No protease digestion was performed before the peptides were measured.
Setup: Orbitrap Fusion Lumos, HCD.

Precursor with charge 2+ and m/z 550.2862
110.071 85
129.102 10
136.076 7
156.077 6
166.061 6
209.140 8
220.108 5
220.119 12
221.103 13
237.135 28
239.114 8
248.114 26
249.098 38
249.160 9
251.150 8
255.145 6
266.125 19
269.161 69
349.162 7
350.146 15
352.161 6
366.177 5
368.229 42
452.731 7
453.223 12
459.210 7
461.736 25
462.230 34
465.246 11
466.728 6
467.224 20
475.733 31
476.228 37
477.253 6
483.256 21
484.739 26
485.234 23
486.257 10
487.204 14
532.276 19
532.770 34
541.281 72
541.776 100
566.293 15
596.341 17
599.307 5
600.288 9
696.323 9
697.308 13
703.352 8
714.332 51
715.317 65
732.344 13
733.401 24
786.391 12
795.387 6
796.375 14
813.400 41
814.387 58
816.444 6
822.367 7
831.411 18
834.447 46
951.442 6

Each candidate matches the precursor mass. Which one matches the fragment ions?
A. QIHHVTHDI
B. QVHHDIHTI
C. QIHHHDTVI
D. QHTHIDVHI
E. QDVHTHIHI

D; QHTHIDVHI.

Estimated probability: 99%
Peak annotations: immonium H = 110.071, internal VH-CO = 209.140, internal HT-H2O = 221.103, internal VH = 237.135, internal HT = 239.114, b2-H2O = 248.114, b2-NH3 = 249.098, y2-H2O = 251.150, b2 = 266.125, y2 = 269.161, b3-H2O = 349.162, b3-NH3 = 350.146, internal DVH = 352.161, internal HID = 366.177, y3 = 368.229, y4-H2O = 465.246, internal THID = 467.224, b8-H2O²⁺ = 475.733, b8-NH3²⁺ = 476.228, y8-H2O²⁺ = 477.253, y4 = 483.256, b8²⁺ = 484.739, y8²⁺ = 486.257, b4-NH3 = 487.204, prec-H2O²⁺ = 541.281, prec-NH3²⁺ = 541.776, y5 = 596.341, b5-H2O = 599.307, b5-NH3 = 600.288, b6-H2O = 714.332, b6-NH3 = 715.317, b6 = 732.344, y6 = 733.401, b7-H2O = 813.400, b7-NH3 = 814.387, y7-H2O = 816.444, b7 = 831.411, y7 = 834.447, b8-NH3 = 951.442